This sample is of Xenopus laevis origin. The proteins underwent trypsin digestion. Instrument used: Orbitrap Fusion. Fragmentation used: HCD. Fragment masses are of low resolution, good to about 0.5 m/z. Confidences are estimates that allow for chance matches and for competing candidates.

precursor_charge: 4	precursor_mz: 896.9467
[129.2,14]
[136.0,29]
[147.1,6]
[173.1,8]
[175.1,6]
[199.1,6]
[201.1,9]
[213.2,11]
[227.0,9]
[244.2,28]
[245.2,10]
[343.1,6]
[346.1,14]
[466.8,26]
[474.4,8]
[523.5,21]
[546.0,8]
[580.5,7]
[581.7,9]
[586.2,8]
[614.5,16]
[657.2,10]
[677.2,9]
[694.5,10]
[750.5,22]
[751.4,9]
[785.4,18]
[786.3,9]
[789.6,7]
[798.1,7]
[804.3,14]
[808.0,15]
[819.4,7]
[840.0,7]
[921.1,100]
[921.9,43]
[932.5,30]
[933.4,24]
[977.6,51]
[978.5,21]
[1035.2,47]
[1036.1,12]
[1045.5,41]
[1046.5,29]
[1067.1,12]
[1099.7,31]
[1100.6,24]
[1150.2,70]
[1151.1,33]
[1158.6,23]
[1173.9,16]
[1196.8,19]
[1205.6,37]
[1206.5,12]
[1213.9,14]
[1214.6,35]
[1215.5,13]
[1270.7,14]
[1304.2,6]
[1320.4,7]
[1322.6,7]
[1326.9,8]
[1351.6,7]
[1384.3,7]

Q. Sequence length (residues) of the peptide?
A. Its length is 30 residues.

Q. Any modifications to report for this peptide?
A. No modifications to list.

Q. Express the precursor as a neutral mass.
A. 3583.758 Da, where the mass equals 4 times (m/z − 1.00728).

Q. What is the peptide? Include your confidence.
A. TSRPETIFLLQTEDLPEDTQERFNTLFGMR (prob. 0.99)

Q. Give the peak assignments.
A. y(1) = 175.1; y(12)^2 = 750.5; y(13)^2 = 808.0; y(15)^2 = 921.1; y(15)^3 = 614.5; y(16)^2 = 977.6; y(17)^2 = 1035.2; y(18)^2 = 1099.7; y(19)^2 = 1150.2; b(3)^2 = 173.1; b(7) = 785.4; b(8) = 932.5; b(8)^2 = 466.8; b(9) = 1045.5; b(9)^2 = 523.5; b(10) = 1158.6; b(12)^2 = 694.5; y(3)-NH3 = 346.1; y(20)^2 or b(21)-H2O^2 = 1213.9; y(10) or y(21)^2 = 1270.7; b(7) 13C = 786.3; b(9) 13C = 1046.5

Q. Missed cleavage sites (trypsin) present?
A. 1: after R22.

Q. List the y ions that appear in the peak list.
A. y1, y12, y13, y15, y16, y17, y18 and y19.